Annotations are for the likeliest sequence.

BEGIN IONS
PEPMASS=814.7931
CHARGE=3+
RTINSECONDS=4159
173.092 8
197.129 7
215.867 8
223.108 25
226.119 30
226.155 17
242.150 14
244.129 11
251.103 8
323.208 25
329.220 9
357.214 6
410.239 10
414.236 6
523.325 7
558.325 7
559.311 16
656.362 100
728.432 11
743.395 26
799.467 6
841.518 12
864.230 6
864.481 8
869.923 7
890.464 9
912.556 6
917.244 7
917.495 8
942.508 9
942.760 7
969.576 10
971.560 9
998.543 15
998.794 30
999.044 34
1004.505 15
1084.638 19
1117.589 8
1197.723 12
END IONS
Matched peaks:
559.31 → y5
656.36 → y6 +P
743.40 → y7 +S
890.46 → y8 +F
1004.51 → y9 +N
1117.59 → y10 +L
173.09 → b2 +AT
244.13 → b3 +A
357.21 → b4 +I
414.24 → b5 +G
971.56 → b11
1084.64 → b12 +L
1197.72 → b13 +I
226.12 → b3-18
329.22 → a4
226.16 → int. PK
242.15 → int. IQ
323.21 → int. PPK
410.24 → int. SPPK
523.33 → int. PPKSL
Ranking:
1. ATAIGLAKSTGLIQLNFSPPKSLD - 99%
Modified residues: none
Chemical formula: C110H184N28O34
Theoretical neutral mass: 2441.3530 Da
Precursor error: +1.8 ppm
Bonds covered: 13 of 23
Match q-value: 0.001
Protein match: Deltamethrin resistance protein prag01 domain-containing protein (HERILL_LOCUS4095, A0A7R8UHU4)
Taxon: Hermetia illucens
Observed mass: 2441.357 Da

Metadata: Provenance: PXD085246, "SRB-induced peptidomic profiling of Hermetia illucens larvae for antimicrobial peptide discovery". Sample organism: Hermetia illucens. Experimental condition: material: whole larvae; time: fifth-instar larvae, 24 h after challenge; treatment: untreated control; extract: 8 M urea lysate, ultrafiltration filtrate (peptides). Digestion protocol: none (no protease). Data were collected with HCD fragmentation on Q Exactive HF-X.